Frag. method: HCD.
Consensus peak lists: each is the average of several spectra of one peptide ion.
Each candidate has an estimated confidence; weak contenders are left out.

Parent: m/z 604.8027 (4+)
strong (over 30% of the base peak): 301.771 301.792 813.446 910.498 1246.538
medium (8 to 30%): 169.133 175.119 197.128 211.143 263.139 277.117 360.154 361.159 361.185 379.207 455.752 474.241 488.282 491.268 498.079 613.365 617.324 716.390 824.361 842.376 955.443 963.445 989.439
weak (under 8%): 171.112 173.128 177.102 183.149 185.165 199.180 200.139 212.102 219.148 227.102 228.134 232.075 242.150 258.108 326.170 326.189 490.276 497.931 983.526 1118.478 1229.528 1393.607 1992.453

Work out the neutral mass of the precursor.
2415.182 Da [(m/z − 1.00728) × 4].

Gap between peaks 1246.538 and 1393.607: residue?
Gap 147.069: phenylalanine (F), residue mass 147.068.

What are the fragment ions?
175.12 y1 +R; 488.28 y4 +AIE; 617.32 y5 +E; 716.39 y6 +V; 813.45 y7 +P; 910.50 y8 +P; 455.75 y8 2+; 842.38 b9; 989.44 b10 +F; 1118.48 b11 +E; 1246.54 b13 +AG; 1393.61 b14 +F; 824.36 b9-H2O; 1229.53 b13-NH3; 169.13 internal-PV-CO; 183.15 internal-IP-CO; 197.13 internal-PV; 211.14 internal-IP; 212.10 internal-PN; 258.11 internal-EAG; 277.12 internal-FE; 326.17 internal-PVE

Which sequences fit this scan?
ESRPNGSGGFEAGFIPPVEAIER
P(correct): 99%

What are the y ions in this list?
y1, y4, y5, y6, y7 and y8.

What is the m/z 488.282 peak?
That peak, m/z 488.282, is y4: the last 4 residues (AIER), charge 1+.